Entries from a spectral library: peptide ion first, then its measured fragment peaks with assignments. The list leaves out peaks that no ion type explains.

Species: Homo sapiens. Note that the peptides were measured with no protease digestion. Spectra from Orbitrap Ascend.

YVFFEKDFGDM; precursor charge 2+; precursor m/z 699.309
[120.081,21] "imm. F"
[136.076,53] "imm. Y"
[150.058,9] "y1"
[235.144,100] "a2"
[263.139,25] "b2"
[265.085,4] "y2"
[267.149,11] "int. FF-CO"
[277.118,2] "int. FE"
[295.144,4] "int. FF"
[320.124,2] "int. DFG"
[373.171,1] "int. EKD"
[405.215,1] "int. FEK"
[410.207,8] "b3"
[424.187,4] "int. FFE"
[448.221,2] "int. KDFG"
[469.175,2] "y4"
[520.240,5] "int. FEKD"
[552.283,3] "int. FFEK"
[568.242,1] "y9^2"
[712.298,17] "y6"
[823.325,7] "y7-H2O"
[841.341,25] "y7"
[970.393,2] "y8-H2O"
[988.410,39] "y8"
[1076.505,3] "b8"
[1117.466,8] "y9-H2O"
[1133.541,1] "b9"
[1135.478,91] "y9"
[1234.544,6] "y10"
[1248.558,11] "b10"
Match probability: 99%

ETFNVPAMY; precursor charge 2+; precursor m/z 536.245
[120.081,20] "imm. F"
[136.076,58] "imm. Y"
[141.102,16] "int. PA-CO"
[169.097,24] "int. PA"
[182.081,100] "y1"
[186.124,5] "int. NV-CO"
[197.129,10] "int. VP"
[214.119,4] "int. NV"
[262.119,21] "int. FN"
[300.138,25] "int. PAM"
[313.122,50] "y2"
[360.156,6] "b3-H2O"
[361.187,6] "int. FNV"
[363.167,8] "int. TFN"
[462.235,9] "int. TFNV"
[474.199,18] "b4-H2O"
[481.212,64] "y4"
[492.209,18] "b4"
[563.283,13] "a5"
[573.267,58] "b5-H2O"
[574.254,24] "b5-NH3"
[591.278,65] "b5"
[688.332,4] "b6"
[731.374,4] "a7"
[741.356,6] "b7-H2O"
[742.348,7] "b7-NH3"
[759.368,36] "b7"
[862.416,5] "a8"
[873.388,5] "b8-NH3"
[890.410,27] "b8"
Match probability: 99%